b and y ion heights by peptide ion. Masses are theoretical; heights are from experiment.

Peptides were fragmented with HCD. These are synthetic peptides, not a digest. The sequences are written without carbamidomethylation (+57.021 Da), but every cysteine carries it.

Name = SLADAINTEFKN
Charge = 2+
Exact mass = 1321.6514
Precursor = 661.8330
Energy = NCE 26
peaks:
133.061|90 (y_1), 201.123|710 (b_2), 261.156|220 (y_2), 272.160|200 (b_3), 387.187|160 (b_4),
408.224|170 (y_3), 458.225|220 (b_5), 468.743|10 (y_8++), 537.267|80 (y_4), 561.775|50 (y_10++),
571.309|80 (b_6), 618.317|20 (y_11++), 638.314|140 (y_5), 685.352|20 (b_7), 752.357|510 (y_6),
786.399|20 (b_8), 865.441|390 (y_7), 915.442|50 (b_9), 936.479|290 (y_8), 1051.505|530 (y_9),
1062.510|40 (b_10), 1122.543|1000 (y_10)

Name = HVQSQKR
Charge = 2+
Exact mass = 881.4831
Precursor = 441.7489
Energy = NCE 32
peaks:
175.119|280 (y_1), 237.135|420 (b_2), 365.193|20 (b_3), 373.219|40 (y_6++), 518.305|160 (y_4),
580.284|30 (b_5), 646.363|1000 (y_5), 708.379|30 (b_6), 745.432|550 (y_6)

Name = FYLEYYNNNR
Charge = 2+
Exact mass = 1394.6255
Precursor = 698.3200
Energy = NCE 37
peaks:
175.119|660 (y_1), 311.139|600 (b_2), 424.223|140 (b_3), 517.248|290 (y_4), 680.311|550 (y_5),
843.374|1000 (y_6), 972.417|920 (y_7), 1085.501|940 (y_8)